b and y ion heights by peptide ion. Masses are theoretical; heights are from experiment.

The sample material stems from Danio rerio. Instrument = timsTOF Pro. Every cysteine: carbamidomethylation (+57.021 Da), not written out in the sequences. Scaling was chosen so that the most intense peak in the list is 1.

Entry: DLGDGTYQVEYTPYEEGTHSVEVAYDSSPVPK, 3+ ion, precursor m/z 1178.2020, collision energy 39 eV
244.166 <0.464> y2
401.167 <1.000> b4
458.188 <0.607> b5
527.319 <0.238> y5
559.236 <0.345> b6
614.351 <0.726> y6
722.299 <0.560> b7
729.378 <0.345> y7
836.912 <0.560> y16^2
850.358 <0.845> b8
892.441 <0.512> y8
901.434 <0.226> y17^2
949.426 <0.595> b9
963.478 <0.262> y9
965.955 <0.488> y18^2
1078.469 <0.107> b10
1096.013 <0.417> y20^2
1146.537 <0.143> y21^2
1228.069 <0.250> y22^2
1241.532 <0.143> b11
1292.590 <0.607> y23^2
1342.124 <0.536> y24^2
1342.580 <0.381> b12
1538.209 <0.488> y27^2
1566.720 <0.619> y28^2

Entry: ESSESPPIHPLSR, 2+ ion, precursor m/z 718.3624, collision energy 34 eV
217.082 <0.114> b2
304.114 <0.937> b3
375.235 <0.481> y3
433.157 <0.392> b4
472.288 <0.835> y4
520.189 <0.506> b5
609.347 <1.000> y5
714.294 <0.392> b7
722.431 <0.114> y6
819.484 <0.392> y7
916.536 <0.620> y8
1003.568 <0.671> y9
1219.643 <0.127> y11

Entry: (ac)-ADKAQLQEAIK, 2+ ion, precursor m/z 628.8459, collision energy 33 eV
260.197 <0.753> y2
331.234 <0.364> y3
357.177 <0.727> b3
428.214 <0.571> b4
460.277 <0.779> y4
556.273 <0.493> b5
588.335 <0.403> y5
669.357 <0.130> b6
701.419 <0.520> y6
797.415 <0.325> b7
829.478 <0.818> y7
900.515 <1.000> y8
926.458 <0.312> b8
997.495 <0.247> b9

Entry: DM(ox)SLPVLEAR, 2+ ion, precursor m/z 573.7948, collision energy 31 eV
246.156 <0.729> y2
263.070 <0.318> b2
350.102 <0.859> b3
375.199 <1.000> y3
463.186 <0.165> b4
488.283 <0.518> y4
560.238 <0.682> b5
587.351 <0.259> y5
684.404 <0.788> y6
797.488 <0.106> y7
884.520 <0.471> y8

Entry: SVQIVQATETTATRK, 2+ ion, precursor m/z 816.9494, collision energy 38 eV
303.214 <0.208> y2
315.166 <1.000> b3
404.262 <0.155> y3
428.250 <0.672> b4
475.299 <0.187> y4
527.319 <0.282> b5
576.346 <0.109> y5
655.377 <0.243> b6
677.394 <0.053> y6
726.414 <0.106> b7
806.437 <0.148> y7
827.462 <0.032> b8
907.484 <0.130> y8
978.521 <0.127> y9
1106.580 <0.215> y10
1205.648 <0.070> y11
1318.733 <0.088> y12

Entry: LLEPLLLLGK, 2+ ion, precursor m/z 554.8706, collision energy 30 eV
204.134 <0.148> y2
227.175 <0.076> b2
317.218 <0.344> y3
356.218 <0.127> b3
430.302 <0.543> y4
453.271 <0.210> b4
543.386 <0.357> y5
566.355 <0.234> b5
656.471 <0.100> y6
679.439 <0.320> b6
753.523 <1.000> y7
792.523 <0.072> b7
882.566 <0.065> y8
995.650 <0.103> y9

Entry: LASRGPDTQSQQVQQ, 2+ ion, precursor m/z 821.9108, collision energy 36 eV
272.160 <0.176> b3
275.135 <1.000> y2
374.203 <0.817> y3
428.262 <0.338> b4
485.283 <0.176> b5
502.262 <0.387> y4
630.321 <0.246> y5
697.363 <0.289> b7
717.353 <0.817> y6
798.410 <0.345> b8
845.411 <0.148> y7
926.469 <0.430> b9
946.459 <0.162> y8
1013.501 <0.070> b10
1141.560 <0.141> b11
1269.618 <0.141> b12
1368.687 <0.232> b13
1496.745 <0.148> b14

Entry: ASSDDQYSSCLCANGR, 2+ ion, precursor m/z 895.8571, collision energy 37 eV
232.140 <0.281> y2
346.183 <0.556> y3
361.135 <0.346> b4
417.220 <0.667> y4
476.162 <0.745> b5
577.251 <0.935> y5
604.221 <0.144> b6
690.335 <0.183> y6
767.284 <0.333> b7
850.366 <0.379> y7
854.316 <0.072> b8
937.398 <0.098> y8
941.348 <0.163> b9
1024.430 <1.000> y9
1101.379 <0.085> b10
1187.493 <0.170> y10
1214.463 <0.294> b11
1315.552 <0.131> y11

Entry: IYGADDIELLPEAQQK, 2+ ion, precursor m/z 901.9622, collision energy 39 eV
275.171 <0.519> y2
277.155 <0.747> b2
334.176 <0.861> b3
403.230 <0.646> y3
405.213 <0.810> b4
474.267 <0.797> y4
603.310 <0.367> y5
635.267 <0.595> b6
700.362 <0.696> y6
748.351 <0.405> b7
813.446 <1.000> y7
877.394 <0.279> b8
926.531 <0.127> y8
990.478 <0.684> b9
1055.573 <0.266> y9
1103.562 <0.240> b10
1168.657 <0.228> y10
1283.684 <0.114> y11

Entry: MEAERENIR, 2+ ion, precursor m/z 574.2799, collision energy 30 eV
261.090 <0.591> b2
288.203 <0.563> y2
332.127 <0.789> b3
402.246 <0.591> y3
531.289 <1.000> y4
617.271 <0.605> b5
687.390 <0.437> y5
860.357 <0.605> b7
973.441 <0.296> b8

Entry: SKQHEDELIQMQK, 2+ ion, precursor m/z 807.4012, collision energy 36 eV
216.134 <0.200> b2
275.171 <0.800> y2
344.193 <0.143> b3
406.212 <0.686> y3
481.252 <0.329> b4
534.270 <0.271> y4
610.294 <1.000> b5
647.354 <0.129> y5
725.321 <0.543> b6
760.439 <0.143> y6
854.364 <0.286> b7
967.448 <0.129> b8
1004.508 <0.314> y8
1080.532 <0.343> b9
1270.610 <0.457> y10

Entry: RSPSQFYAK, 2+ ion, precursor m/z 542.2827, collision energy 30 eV
218.150 <0.110> y2
244.140 <0.134> b2
341.193 <0.120> b3
381.213 <0.167> y3
428.225 <0.181> b4
528.282 <0.154> y4
556.284 <0.772> b5
656.340 <0.160> y5
703.352 <1.000> b6
743.372 <0.026> y6
840.425 <0.113> y7
866.416 <0.264> b7
927.457 <0.024> y8
937.453 <0.157> b8

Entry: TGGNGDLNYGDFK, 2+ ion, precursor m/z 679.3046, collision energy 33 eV
216.098 <0.242> b3
294.181 <1.000> y2
330.141 <0.306> b4
387.162 <0.206> b5
409.208 <0.181> y3
466.230 <0.661> y4
502.189 <0.230> b6
615.273 <0.081> b7
629.293 <0.601> y5
729.316 <0.089> b8
743.336 <0.294> y6
856.420 <0.270> y7
892.380 <0.149> b9
971.447 <0.512> y8
1028.468 <0.202> y9
1064.428 <0.048> b11
1142.511 <0.226> y10
1199.533 <0.093> y11
1256.554 <0.145> y12

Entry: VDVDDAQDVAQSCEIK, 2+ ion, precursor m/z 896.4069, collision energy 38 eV
215.103 <0.107> b2
260.197 <0.159> y2
314.171 <0.214> b3
389.239 <0.365> y3
429.198 <0.209> b4
544.225 <0.368> b5
549.270 <0.184> y4
615.262 <0.195> b6
636.302 <0.602> y5
743.321 <0.245> b7
764.361 <0.264> y6
835.398 <1.000> y7
858.348 <0.088> b8
934.466 <0.179> y8
957.416 <0.159> b9
1028.453 <0.220> b10
1049.493 <0.113> y9
1156.512 <0.055> b11
1177.552 <0.027> y10
1243.544 <0.027> b12
1248.589 <0.143> y11
1363.616 <0.135> y12
1478.643 <0.025> y13